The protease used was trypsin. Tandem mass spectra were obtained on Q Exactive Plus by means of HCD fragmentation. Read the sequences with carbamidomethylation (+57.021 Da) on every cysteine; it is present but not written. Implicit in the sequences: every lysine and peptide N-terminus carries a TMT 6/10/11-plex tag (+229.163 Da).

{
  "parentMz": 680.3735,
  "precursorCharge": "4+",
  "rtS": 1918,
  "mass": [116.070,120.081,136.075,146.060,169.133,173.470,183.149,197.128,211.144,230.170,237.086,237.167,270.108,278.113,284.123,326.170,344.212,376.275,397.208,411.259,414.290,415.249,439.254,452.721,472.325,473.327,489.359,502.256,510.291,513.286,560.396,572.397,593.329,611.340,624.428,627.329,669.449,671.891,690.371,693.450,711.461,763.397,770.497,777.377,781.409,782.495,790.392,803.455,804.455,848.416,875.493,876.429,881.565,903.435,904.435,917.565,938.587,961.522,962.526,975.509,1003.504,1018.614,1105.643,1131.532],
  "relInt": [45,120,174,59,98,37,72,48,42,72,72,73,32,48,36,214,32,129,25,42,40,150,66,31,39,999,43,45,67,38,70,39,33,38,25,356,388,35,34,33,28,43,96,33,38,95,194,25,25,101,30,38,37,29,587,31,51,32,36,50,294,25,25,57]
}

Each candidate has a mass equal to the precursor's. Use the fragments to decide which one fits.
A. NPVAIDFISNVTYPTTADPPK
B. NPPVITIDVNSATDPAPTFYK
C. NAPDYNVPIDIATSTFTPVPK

C = NAPDYNVPIDIATSTFTPVPK. Matched b and y ions: 4 for A, 2 for B and 15 for C.

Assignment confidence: 99%
Matched peaks:
473.327: y2
904.435: b6
669.449: y4
627.329: b4
1003.504: b7
326.170: int PID
790.392: b5
136.075: Imm-Y
415.249: b2
376.275: y1
120.081: Imm-F
169.133: int VP-CO
770.497: y5
237.167: y2 2+
183.149: int PI-CO
230.170: tag ion
510.291: int PIDIA
439.254: int PIDI
975.509: a7
197.128: int VP
278.113: int YN
211.144: int PI
572.397: y3
611.340: int PIDIAT
284.123: int APD
344.212: b1
917.565: y6
1105.643: y8
1018.614: y7